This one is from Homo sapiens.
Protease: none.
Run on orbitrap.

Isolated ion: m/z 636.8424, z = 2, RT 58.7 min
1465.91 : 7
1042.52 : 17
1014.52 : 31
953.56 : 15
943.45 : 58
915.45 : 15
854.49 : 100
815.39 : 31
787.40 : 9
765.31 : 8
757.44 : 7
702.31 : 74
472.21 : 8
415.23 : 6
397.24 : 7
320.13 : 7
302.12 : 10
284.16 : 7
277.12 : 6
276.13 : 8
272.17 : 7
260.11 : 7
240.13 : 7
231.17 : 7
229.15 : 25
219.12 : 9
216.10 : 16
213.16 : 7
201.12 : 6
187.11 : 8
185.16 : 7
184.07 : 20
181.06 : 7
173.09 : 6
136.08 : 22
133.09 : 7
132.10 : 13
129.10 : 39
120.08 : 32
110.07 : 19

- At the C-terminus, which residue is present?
  Arginine (R)

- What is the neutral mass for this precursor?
  It is 1271.670 Da, since (m/z − 1.00728) × 2 gives that value.

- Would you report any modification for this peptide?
  Yes. Modification(s): oxidation on M3.

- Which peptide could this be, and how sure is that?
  {"ATM[Oxidation]VPSVLWPR": 0.98}

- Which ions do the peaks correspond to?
  - 854.49: y7
- 953.56: y8
- 302.12: b3-H2O
- 757.44: y6
- 272.17: y2
- 284.16: int(VPS)
- 397.24: int(PSVL)
- 320.13: b3
- 173.09: b2
Likely co-fragmented peptide: READTEIQVVL (2+), giving y1 132.10, y2 231.17, b4 472.21, b6 702.31, b7 815.39, b8 943.45, b9 1042.52